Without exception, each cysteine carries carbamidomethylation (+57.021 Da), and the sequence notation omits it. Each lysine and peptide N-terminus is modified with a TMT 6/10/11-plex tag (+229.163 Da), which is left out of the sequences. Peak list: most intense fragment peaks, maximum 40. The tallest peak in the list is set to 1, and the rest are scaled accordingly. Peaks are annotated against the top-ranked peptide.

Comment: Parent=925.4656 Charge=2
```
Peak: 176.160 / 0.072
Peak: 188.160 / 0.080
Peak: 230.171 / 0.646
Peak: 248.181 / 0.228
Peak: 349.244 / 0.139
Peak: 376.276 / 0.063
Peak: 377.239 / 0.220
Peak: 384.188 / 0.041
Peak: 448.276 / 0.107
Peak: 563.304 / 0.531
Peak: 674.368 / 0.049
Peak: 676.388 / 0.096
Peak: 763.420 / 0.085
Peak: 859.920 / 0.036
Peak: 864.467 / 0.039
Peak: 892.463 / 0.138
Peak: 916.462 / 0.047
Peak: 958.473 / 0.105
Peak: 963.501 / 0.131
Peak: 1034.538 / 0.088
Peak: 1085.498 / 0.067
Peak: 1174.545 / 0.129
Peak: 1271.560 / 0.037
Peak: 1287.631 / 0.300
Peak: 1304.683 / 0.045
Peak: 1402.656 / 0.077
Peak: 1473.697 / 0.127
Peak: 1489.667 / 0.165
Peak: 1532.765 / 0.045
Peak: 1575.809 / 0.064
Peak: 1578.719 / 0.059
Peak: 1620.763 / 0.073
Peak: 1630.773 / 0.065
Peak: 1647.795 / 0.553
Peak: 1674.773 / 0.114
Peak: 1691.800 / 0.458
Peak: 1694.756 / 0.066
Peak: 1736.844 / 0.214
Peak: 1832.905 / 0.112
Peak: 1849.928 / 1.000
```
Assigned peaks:
230.171 cleaved tag
349.244 a1
377.239 b1
448.276 b2
563.304 b3
676.388 b4
763.420 b5
859.920 b14++
864.467 a6
892.463 b6
916.462 precursor-H2O++
958.473 y9
963.501 b7
1034.538 b8
1174.545 y11
1287.631 y12
1304.683 b10
1402.656 y13
1473.697 y14
1532.765 b12
1630.773 b13-NH3
1647.795 b13
1849.928 precursor
Best hit: FADLSEAANRNNDAL
Probability correct: 99%
Modified residues: only the fixed ones | Calculated mass: 1848.9169 Da | Mass error: -0.1 ppm | Explained intensity: 71% | Bond coverage: 12 of 14 | Protein match: Vimentin (VIM, P08670) | Species: Homo sapiens | Order not fixed by the main ion series: N9-R10

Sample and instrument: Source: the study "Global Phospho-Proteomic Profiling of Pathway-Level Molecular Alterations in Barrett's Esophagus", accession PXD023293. Source organism: Homo sapiens. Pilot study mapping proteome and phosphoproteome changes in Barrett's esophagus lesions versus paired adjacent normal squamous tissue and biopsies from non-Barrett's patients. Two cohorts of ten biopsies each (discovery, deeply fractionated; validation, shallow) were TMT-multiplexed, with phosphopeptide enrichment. Recorded for this sample: material: esophageal biopsy; multiplexed: Barrett's esophagus, paired adjacent normal and non-Barrett's control biopsies. Proteolysis: trypsin. Tandem mass spectra were obtained on Q Exactive HF-X. Where isotope peaks gave a fragment's charge, it was converted to its singly charged m/z.